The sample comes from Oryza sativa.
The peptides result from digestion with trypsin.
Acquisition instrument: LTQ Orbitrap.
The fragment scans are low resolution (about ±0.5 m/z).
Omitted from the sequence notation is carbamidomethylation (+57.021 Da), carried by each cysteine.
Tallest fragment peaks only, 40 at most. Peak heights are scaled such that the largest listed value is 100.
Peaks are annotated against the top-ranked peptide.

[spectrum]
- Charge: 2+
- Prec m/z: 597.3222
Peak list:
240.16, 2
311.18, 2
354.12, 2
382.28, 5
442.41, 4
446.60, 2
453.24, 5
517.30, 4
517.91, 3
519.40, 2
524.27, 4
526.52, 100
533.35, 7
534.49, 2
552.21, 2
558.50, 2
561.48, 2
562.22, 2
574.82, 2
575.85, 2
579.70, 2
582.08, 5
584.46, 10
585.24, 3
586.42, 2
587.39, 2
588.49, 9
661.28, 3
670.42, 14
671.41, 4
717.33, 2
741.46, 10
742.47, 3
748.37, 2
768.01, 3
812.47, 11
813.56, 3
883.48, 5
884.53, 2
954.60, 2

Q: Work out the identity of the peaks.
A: 533.35 = y5+, 670.42 = y6+, 741.46 = y7+, 812.47 = y8+, 883.48 = y9+, 442.41 = y9++, 526.52 = y11++, 240.16 = b3+, 311.18 = b4+, 382.28 = b5+, 453.24 = b6+, 524.27 = b7+, 661.28 = b8+, 748.37 = b9+, 517.30 = y11-H2O++, 588.49 = precursor-H2O++, 534.49 = y5+ isotope, 671.41 = y6+ isotope, 742.47 = y7+ isotope, 813.56 = y8+ isotope, 884.53 = y9+ isotope

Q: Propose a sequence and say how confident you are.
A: AAPAAAAHSAVTR - very high, 99%